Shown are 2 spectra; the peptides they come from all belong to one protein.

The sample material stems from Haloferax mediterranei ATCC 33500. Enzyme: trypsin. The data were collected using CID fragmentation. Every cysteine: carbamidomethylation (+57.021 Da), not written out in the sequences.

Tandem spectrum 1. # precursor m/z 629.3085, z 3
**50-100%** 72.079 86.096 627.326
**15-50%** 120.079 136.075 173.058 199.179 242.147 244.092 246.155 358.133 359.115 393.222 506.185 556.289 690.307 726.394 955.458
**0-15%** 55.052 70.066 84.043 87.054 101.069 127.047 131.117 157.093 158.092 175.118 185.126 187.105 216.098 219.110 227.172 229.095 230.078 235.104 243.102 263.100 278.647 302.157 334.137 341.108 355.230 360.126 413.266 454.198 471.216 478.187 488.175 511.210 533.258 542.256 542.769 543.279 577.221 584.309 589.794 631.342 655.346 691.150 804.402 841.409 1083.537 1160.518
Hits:
- GDADFALIQNDVAYFAR, 0.99
Peak labels: 627.33 = y5, 72.08 = immonium V, 86.10 = immonium L/I, 556.29 = y4, 393.22 = y3, 136.08 = immonium Y, 120.08 = immonium F, 690.31 = b7, 955.46 = y8, 173.06 = b2, 506.19 = b5, 358.13 = int. QND, 726.39 = y6, 246.16 = y2, 244.09 = b3, 242.15 = int. IQ, 359.12 = b4, 471.22 = int. IQND, 577.22 = b6, 533.26 = y9-H2O++, 263.10 = int. DF, 341.11 = b4-H2O, 175.12 = y1, 334.14 = int. ADF, 84.04 = immonium Q-NH3, 655.35 = y11++, 841.41 = y7, 278.65 = y4++, 219.11 = int. FA, 230.08 = int. ND, 101.07 = immonium Q, 589.79 = y10-H2O++, 542.26 = y9++, 185.13 = int. AL, 158.09 = y1-NH3, 87.05 = immonium N, 355.23 = int. LIQ, 1160.52 = b11, 216.10 = a3, 1083.54 = y9, 488.18 = b5-H2O

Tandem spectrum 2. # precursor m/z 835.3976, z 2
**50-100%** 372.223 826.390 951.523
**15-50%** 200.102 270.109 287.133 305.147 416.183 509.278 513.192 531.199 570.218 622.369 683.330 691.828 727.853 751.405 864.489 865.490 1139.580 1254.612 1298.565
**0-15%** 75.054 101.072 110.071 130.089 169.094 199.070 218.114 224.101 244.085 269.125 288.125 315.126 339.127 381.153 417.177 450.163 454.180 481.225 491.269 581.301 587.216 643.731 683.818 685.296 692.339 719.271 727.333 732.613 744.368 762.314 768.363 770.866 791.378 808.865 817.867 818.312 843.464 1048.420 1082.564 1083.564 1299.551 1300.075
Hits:
- ESAQDGMSIELHPGAK, 0.99
Peak labels: 826.39 = prec-H2O++, 372.22 = y4, 951.52 = y9, 751.41 = y7, 509.28 = y5, 570.22 = b6-H2O, 200.10 = int. AQ, 531.20 = b5, 622.37 = y6, 683.33 = y13-NH3++, 270.11 = b3-H2O, 1254.61 = y12, 287.13 = int. SAQ, 691.83 = y13++, 1298.57 = b12, 416.18 = b4, 513.19 = b5-H2O, 864.49 = y8, 1139.58 = y11, 719.27 = b7, 110.07 = immonium H, 199.07 = b2-H2O, 269.13 = int. SAQ-H2O, 130.09 = y1-NH3, 101.07 = immonium Q, 770.87 = y15++, 1082.56 = y10, 1048.42 = b10, 315.13 = int. AQD

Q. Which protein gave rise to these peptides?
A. C4-dicarboxylate ABC transporter substrate-binding protein (imp, I3R8S8).

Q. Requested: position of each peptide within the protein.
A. GDADFALIQNDVAYFAR (106-122), ESAQDGMSIELHPGAK (317-332).

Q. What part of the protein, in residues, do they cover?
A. They cover 10% of the protein, 33 of its 336 residues.